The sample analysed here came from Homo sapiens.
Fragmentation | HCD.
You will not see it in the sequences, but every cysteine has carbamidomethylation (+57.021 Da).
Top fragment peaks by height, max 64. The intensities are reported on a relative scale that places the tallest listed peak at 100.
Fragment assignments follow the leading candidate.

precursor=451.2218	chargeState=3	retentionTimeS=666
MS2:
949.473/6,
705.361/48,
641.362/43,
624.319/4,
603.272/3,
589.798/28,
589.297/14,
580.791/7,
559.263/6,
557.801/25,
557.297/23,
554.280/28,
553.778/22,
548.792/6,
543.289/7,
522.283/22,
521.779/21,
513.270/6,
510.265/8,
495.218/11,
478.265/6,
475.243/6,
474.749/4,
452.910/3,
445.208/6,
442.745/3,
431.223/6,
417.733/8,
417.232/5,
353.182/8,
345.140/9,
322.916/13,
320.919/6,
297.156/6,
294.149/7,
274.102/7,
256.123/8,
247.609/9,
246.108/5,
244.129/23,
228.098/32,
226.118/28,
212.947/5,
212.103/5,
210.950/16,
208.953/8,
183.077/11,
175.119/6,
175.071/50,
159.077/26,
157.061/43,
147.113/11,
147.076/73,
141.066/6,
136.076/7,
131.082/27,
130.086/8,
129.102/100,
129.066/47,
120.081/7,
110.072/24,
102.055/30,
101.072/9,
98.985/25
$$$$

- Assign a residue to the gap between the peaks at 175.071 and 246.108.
  The interval measures 71.037 and matches alanine (A), residue mass 71.037.

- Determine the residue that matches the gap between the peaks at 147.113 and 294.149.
  gap=147.036; residue=methionine (M) with oxidation; residue mass=147.035

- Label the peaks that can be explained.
  147.113  y1
294.149  y2
495.218  y4
705.361  y6
353.182  y6++
417.232  y7++
474.749  y8++
510.265  y9++
553.778  y10++
589.297  y11++
175.071  b2
246.108  b3
603.272  b12++
129.102  y1-H2O
130.086  y1-NH3
431.223  y4-CH4SO
641.362  y6-CH4SO
442.745  y8-CH4SO++
478.265  y9-CH4SO++
521.779  y10-CH4SO++
557.297  y11-CH4SO++
580.791  y11-NH3++
157.061  b2-H2O
228.098  b3-H2O
147.076  a2
274.102  int SAD
345.140  int ASAD
522.283  y10-CH4SO++ M+1
554.280  y10++ M+1
557.801  y11-CH4SO++ M+1

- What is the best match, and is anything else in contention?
  SSASADKPLSNM(ox)K (very strong)